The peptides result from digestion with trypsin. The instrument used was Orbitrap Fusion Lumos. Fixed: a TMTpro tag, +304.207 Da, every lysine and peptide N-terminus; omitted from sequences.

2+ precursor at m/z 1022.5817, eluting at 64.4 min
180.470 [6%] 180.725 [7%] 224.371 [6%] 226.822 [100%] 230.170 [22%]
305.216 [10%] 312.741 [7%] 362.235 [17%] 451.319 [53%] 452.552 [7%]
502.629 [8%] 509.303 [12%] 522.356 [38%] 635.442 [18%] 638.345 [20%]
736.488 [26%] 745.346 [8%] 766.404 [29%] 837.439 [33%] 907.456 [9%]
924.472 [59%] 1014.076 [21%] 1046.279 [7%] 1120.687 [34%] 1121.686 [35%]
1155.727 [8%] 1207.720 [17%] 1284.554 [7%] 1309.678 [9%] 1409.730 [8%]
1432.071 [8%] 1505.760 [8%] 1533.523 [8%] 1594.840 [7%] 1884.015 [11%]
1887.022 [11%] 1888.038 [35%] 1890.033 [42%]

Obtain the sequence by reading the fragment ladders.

The precursor at m/z 1022.5817, charge 2+, has a neutral mass of 2043.149 Da.

y ions: C-terminus first, starting mass water plus a proton (19.018):
y1 451.319: +432.301 = K(+304.21)
y2 522.356: +71.037 = A
y3 635.442: +113.086 = L/I
y4 736.488: +101.046 = T
y? 1120.687: +384.199 = an open gap
y? 1207.720: +87.033 = S
Step from the final y ion to the whole peptide (MH+): 836.44 = an open gap

b-ion ladder, read starting at the N-terminus, from a single proton (1.007):
b1 362.235: +361.228 = G with the terminal +304.21
b2 509.303: +147.068 = F
b3 638.345: +129.042 = E
b4 766.404: +128.059 = Q
b5 837.439: +71.035 = A
b6 924.472: +87.033 = S
b? 1409.730: +485.258 = an open gap
Delta (MH+ - H2O - last b): 616.42 = an open gap

These singly charged ions give only part of the sequence: GFEQAS<384.199>TLAK. Mass does not tell L from I, so L stands for either.

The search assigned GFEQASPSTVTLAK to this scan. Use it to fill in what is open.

The gap of 384.199 is PSTV, calculated 384.201.
The whole peptide comes to 2043.150 Da, against 2043.149 measured.

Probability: 0.99
Peak annotations:
ion	m/z
y(1)	451.319
y(2)	522.356
y(3)	635.442
y(4)	736.488
y(8)	1120.687
y(9)	1207.720
b(1)	362.235
b(2)	509.303
b(3)	638.345
b(4)	766.404
b(5)	837.439
b(6)	924.472
b(11)	1409.730
prec-NH3++	1014.076
cleaved tag	305.216
y(8) isotope	1121.686